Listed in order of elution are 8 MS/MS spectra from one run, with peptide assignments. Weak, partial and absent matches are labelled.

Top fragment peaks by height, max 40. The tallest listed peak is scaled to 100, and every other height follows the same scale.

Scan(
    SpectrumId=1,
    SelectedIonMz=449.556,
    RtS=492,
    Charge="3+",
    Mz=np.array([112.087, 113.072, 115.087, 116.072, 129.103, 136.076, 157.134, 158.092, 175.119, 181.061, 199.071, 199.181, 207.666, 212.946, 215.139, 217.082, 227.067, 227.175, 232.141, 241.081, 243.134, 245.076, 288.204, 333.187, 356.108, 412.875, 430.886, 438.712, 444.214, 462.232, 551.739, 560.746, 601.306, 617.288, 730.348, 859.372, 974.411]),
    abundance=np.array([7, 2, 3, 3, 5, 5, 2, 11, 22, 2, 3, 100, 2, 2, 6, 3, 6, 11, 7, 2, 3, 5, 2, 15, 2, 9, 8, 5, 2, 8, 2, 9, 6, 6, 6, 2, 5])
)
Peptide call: LIEDEERETGR (99%)
Calculated mass: 1345.6474 Da
Peak identities: {"199.18": "a2", "175.12": "y1", "333.19": "y3", "158.09": "y1-NH3", "227.18": "b2", "560.75": "y9++", "462.23": "y4", "232.14": "y2", "112.09": "imm. R-NH3", "730.35": "y6-NH3", "617.29": "y10++", "227.07": "int ED-H2O", "601.31": "y5-NH3", "215.14": "int IE-CO", "974.41": "y8-NH3", "438.71": "y7++", "245.08": "int ED", "217.08": "int ED-CO", "243.13": "int IE", "551.74": "y9-H2O++", "444.21": "y4-H2O"}

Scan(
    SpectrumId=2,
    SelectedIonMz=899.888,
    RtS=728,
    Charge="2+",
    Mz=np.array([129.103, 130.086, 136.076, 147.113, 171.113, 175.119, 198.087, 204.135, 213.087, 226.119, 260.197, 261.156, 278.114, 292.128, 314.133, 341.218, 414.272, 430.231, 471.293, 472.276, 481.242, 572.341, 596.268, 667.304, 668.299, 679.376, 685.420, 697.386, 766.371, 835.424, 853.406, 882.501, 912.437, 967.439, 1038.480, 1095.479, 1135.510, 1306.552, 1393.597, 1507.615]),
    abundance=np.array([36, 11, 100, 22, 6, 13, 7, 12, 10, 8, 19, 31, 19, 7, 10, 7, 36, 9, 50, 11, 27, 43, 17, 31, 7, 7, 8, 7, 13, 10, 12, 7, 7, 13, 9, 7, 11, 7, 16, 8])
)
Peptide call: TPDMSAM(+15.99)HHDTSPDLK (55%); else TPDM(+15.99)SAMHHDTSPDLK (35%)
Positional isomers that this scan does not fully resolve.
Peak identities (first sequence): {"129.10": "y1-H2O", "147.11": "y1", "260.20": "y2", "130.09": "y1-NH3", "472.28": "y4", "314.13": "b3", "912.44": "y8", "171.11": "a2"}

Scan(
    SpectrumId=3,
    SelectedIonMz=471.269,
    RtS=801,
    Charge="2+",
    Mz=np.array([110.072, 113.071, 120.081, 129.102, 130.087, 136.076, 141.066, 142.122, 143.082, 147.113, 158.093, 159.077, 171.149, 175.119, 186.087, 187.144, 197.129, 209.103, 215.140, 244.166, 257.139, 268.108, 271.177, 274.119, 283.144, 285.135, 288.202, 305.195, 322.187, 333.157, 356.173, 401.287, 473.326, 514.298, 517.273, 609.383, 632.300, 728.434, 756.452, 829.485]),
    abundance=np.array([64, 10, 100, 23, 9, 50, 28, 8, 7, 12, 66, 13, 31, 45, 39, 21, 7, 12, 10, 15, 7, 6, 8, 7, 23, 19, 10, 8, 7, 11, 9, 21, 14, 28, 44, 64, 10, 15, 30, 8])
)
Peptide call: NAFHALIR (98%)
Calculated mass: 940.5243 Da
Peak identities: {"120.08": "imm. F", "158.09": "a2", "110.07": "imm. H", "609.38": "y5", "175.12": "y1", "186.09": "b2", "756.45": "y6", "401.29": "y3", "285.14": "int FH", "209.10": "int HA", "333.16": "b3", "288.20": "y2", "356.17": "int AFH", "305.20": "y5++", "271.18": "y2-NH3", "257.14": "int FH-CO", "322.19": "int HAL"}

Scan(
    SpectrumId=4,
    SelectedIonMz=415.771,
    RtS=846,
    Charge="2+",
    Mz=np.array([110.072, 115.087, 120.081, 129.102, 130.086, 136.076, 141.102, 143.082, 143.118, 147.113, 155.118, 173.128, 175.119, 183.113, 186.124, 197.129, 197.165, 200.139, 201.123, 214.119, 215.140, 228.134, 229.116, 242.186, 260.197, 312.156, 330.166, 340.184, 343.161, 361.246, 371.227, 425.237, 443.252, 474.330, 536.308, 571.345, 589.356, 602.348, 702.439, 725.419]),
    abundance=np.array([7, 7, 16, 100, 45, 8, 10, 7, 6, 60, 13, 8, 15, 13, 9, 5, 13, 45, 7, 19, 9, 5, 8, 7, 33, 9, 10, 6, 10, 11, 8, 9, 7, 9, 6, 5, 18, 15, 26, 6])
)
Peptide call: KLDLTLK (98%)
Calculated mass: 829.5273 Da
Peak identities: {"129.10": "y1-H2O", "147.11": "y1", "130.09": "y1-NH3", "260.20": "y2", "702.44": "y6", "589.36": "y5", "361.25": "y3", "330.17": "int DLT", "474.33": "y4", "312.16": "int DLT-H2O", "443.25": "int LDLT", "242.19": "b2", "340.18": "b3-NH3", "571.35": "b5"}

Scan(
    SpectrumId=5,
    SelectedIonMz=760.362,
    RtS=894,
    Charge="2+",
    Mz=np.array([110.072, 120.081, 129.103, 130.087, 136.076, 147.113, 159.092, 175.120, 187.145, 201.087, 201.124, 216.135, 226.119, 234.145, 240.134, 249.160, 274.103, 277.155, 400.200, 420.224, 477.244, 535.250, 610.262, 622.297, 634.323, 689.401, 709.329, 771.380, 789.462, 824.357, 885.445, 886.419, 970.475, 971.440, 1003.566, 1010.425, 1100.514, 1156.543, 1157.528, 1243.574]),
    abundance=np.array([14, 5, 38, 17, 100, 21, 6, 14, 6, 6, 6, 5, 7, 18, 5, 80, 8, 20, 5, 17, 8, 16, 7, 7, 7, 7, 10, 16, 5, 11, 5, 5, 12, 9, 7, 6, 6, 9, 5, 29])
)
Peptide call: YLSGEAQHVDWSK (99%)
Calculated mass: 1518.7103 Da
Peak identities: {"136.08": "imm. Y", "249.16": "a2", "129.10": "y1-H2O", "1243.57": "y11", "147.11": "y1", "277.16": "b2", "234.15": "y2", "130.09": "y1-NH3", "420.22": "y3", "535.25": "y4", "771.38": "y6", "110.07": "imm. H", "970.48": "y8", "1156.54": "y10", "274.10": "int SGE", "634.32": "y5", "622.30": "y11++", "201.09": "int EA", "201.12": "int LS", "159.09": "imm. W", "1100.51": "b10", "216.14": "y2-H2O", "886.42": "b8"}

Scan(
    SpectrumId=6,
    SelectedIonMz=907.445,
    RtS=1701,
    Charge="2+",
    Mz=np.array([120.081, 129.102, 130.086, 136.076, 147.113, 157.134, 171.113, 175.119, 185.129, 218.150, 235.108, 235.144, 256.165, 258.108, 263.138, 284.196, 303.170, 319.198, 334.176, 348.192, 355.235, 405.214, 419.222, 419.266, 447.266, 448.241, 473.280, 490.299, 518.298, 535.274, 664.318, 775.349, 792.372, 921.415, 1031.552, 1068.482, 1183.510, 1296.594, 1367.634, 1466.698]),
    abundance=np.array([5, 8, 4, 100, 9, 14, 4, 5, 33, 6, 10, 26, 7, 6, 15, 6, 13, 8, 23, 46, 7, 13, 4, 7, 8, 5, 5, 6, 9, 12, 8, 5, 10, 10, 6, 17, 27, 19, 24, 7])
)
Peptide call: LAYVALDYEQEAETAK (99%)
Calculated mass: 1812.8782 Da
Peak identities: {"136.08": "imm. Y", "348.19": "b3", "185.13": "b2", "1183.51": "y10", "235.14": "int YV-CO", "1367.63": "y12", "334.18": "int AYV", "1296.59": "y11", "1068.48": "y9", "263.14": "int YV", "157.13": "a2", "405.21": "int AYVA", "235.11": "int AY", "518.30": "b5", "147.11": "y1", "129.10": "y1-H2O", "319.20": "y3", "1466.70": "y13", "218.15": "y2", "284.20": "int VAL", "490.30": "a5", "258.11": "int EQ", "448.24": "y4", "130.09": "y1-NH3", "171.11": "int VA"}

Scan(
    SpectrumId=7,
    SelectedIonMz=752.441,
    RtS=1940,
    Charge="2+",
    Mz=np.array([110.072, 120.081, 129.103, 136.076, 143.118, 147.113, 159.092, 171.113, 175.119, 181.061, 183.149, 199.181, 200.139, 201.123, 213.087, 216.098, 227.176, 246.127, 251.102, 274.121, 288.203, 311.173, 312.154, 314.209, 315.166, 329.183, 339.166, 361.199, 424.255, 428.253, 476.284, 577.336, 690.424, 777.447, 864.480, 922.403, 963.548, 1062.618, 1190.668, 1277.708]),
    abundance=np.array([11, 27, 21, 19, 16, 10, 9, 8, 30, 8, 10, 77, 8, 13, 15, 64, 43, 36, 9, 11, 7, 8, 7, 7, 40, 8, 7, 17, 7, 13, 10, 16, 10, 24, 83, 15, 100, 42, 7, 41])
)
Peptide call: LISQVVSSLTTSLR (99%)
Calculated mass: 1502.8668 Da
Peak identities: {"963.55": "y9", "864.48": "y8", "199.18": "a2", "216.10": "int SQ", "227.18": "b2", "1062.62": "y10", "1277.71": "y12", "315.17": "int SQV", "175.12": "y1", "777.45": "y7", "577.34": "y5", "428.25": "int ISQV", "201.12": "int IS", "476.28": "y4", "311.17": "int ISQ-H2O", "329.18": "int ISQ", "314.21": "b3", "288.20": "y2", "1190.67": "y11", "424.26": "b4-H2O"}

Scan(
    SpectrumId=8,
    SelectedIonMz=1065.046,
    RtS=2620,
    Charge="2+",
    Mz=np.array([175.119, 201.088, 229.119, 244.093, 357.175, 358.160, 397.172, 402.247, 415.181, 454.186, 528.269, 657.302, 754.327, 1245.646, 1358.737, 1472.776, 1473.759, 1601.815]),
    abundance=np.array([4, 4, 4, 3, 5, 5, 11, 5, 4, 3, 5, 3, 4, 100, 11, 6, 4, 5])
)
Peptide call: EAVDLENIPIEEVFENLR (90%)
Calculated mass: 2128.0688 Da
Peak identities: {"1245.65": "y10", "397.17": "b4-H2O", "1358.74": "y11", "1472.78": "y12", "358.16": "int DLE", "1601.82": "y13", "357.18": "int LEN", "528.27": "b5", "402.25": "y3", "201.09": "b2", "415.18": "b4", "175.12": "y1", "229.12": "int DL", "754.33": "b7-NH3", "657.30": "b6", "244.09": "int EN"}

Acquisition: Protein cleavage by trypsin. Instrument used: Q Exactive.